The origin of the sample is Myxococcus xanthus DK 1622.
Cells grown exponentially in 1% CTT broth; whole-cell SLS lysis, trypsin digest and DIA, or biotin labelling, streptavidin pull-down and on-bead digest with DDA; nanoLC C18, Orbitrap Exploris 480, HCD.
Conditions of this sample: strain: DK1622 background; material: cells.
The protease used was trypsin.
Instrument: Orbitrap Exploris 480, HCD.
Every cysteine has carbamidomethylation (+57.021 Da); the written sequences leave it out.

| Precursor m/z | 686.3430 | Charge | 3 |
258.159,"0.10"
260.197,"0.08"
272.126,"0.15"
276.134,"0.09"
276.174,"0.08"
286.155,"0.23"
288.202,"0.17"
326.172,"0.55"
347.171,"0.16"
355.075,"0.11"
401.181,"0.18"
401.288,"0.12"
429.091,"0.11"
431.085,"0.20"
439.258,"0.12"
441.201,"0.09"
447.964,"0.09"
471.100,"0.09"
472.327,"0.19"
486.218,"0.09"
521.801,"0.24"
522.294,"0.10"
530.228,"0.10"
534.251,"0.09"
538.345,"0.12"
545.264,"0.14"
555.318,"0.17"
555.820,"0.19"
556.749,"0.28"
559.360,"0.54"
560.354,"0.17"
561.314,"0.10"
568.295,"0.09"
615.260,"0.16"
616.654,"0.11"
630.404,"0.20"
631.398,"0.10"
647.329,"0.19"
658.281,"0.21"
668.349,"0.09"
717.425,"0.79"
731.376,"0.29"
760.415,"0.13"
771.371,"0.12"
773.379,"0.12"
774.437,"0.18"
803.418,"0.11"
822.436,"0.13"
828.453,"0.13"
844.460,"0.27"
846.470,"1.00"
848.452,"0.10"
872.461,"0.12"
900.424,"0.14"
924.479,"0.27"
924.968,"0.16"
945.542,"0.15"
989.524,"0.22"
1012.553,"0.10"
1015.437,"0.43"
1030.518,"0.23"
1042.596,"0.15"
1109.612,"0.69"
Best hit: VWDEQLEDPVESASALLR
Confidence: 0.99
PTMs: none; Chemical formula: C90H141N23O32; Precursor error: -2.0 ppm; Cleavages seen: 15 of 17; Species: Myxococcus xanthus; Measured neutral mass: 2056.007 Da; Order taken from the database: V1-W2, L17-R18
Identified fragments:
258.159,"0.10" a2
260.197,"0.08" ?
272.126,"0.15" ?
276.134,"0.09" ?
276.174,"0.08" ?
286.155,"0.23" b2
288.202,"0.17" y2
326.172,"0.55" internal-PVE
347.171,"0.16" ?
355.075,"0.11" ?
401.181,"0.18" b3
401.288,"0.12" y3
429.091,"0.11" ?
431.085,"0.20" ?
439.258,"0.12" ?
441.201,"0.09" internal-EDPV
447.964,"0.09" ?
471.100,"0.09" ?
472.327,"0.19" y4
486.218,"0.09" internal-DEQL
521.801,"0.24" y10^2+
522.294,"0.10" ?
530.228,"0.10" b4
534.251,"0.09" ?
538.345,"0.12" ?
545.264,"0.14" ?
555.318,"0.17" ?
555.820,"0.19" ?
556.749,"0.28" ?
559.360,"0.54" y5
560.354,"0.17" ?
561.314,"0.10" ?
568.295,"0.09" ?
615.260,"0.16" ?
616.654,"0.11" ?
630.404,"0.20" y6
631.398,"0.10" ?
647.329,"0.19" ?
658.281,"0.21" b5
668.349,"0.09" ?
717.425,"0.79" y7
731.376,"0.29" ?
760.415,"0.13" ?
771.371,"0.12" b6
773.379,"0.12" ?
774.437,"0.18" ?
803.418,"0.11" ?
822.436,"0.13" ?
828.453,"0.13" y8-18
844.460,"0.27" ?
846.470,"1.00" y8
848.452,"0.10" ?
872.461,"0.12" ?
900.424,"0.14" b7
924.479,"0.27" ?
924.968,"0.16" ?
945.542,"0.15" y9
989.524,"0.22" ?
1012.553,"0.10" ?
1015.437,"0.43" b8
1030.518,"0.23" ?
1042.596,"0.15" y10
1109.612,"0.69" ?